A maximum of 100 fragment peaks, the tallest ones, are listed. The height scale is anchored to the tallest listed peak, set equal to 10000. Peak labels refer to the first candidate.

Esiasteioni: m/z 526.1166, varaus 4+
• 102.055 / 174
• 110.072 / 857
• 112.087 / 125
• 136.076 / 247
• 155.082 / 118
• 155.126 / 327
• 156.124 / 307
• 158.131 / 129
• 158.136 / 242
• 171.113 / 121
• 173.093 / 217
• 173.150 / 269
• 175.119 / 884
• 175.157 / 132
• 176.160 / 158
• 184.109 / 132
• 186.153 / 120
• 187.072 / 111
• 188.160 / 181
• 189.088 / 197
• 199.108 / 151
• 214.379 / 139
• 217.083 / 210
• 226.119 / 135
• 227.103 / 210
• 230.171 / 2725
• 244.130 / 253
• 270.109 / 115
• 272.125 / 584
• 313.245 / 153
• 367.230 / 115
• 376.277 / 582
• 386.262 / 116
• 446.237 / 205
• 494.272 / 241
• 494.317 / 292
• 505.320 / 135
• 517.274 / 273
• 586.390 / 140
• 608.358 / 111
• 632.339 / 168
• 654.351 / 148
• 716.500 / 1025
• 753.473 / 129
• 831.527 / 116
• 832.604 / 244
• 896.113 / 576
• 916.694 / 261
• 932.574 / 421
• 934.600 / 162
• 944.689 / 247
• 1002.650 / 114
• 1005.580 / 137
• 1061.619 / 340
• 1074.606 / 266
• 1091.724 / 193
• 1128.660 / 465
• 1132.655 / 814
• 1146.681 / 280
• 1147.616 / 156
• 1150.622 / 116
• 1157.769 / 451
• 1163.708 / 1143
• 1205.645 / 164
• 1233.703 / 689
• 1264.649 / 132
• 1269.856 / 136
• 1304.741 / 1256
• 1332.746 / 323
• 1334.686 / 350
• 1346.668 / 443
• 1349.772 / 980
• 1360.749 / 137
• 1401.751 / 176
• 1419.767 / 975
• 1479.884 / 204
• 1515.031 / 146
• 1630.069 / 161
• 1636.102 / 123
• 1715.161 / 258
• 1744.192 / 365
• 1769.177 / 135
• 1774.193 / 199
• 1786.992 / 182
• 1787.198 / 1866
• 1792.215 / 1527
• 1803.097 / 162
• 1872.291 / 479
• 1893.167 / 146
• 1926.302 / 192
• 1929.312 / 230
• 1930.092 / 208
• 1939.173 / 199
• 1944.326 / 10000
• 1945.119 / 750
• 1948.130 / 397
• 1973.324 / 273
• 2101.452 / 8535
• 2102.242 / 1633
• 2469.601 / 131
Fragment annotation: immonium E 102.055 | intact tag 230.171 | y1 376.277 | y3 832.604 | a2 916.694 | b2 944.689 | y6 1157.769 | b5 1269.856 | y7 1515.031 | precursor 2101.452
Peptide matches:
1. (tmt)-K(tmt)K(tmt)PVEVK(tmt)K(tmt) (confidence 0.90)
Chemical formula: C84[13C]20H182N17[15N]5O21
Calculated mass: 2100.4373 Da
Precursor mass error: +0.0 ppm
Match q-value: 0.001
Source protein: FACT complex subunit SSRP1 (SSRP1, Q08945)
Position in protein: 533-540
Protein's organism: Homo sapiens
Measured neutral mass: 2100.437 Da

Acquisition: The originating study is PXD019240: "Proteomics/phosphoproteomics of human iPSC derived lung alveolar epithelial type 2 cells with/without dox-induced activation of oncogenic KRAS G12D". organism=Homo sapiens. Sample details: strain: iPSC line with NKX2-1 GFP and SFTPC tdTomato reporters; material: iPSC-derived alveolar epithelial type 2 cells; genotype: doxycycline-inducible KRAS G12D in AAVS1; extract: whole proteome; tmt mix: doxycycline vs vehicle. Digestion: trypsin. Mass spectrometer used: Q Exactive HF-X. Processing: isotope clusters collapsed and converted to charge 1; other peaks left as measured.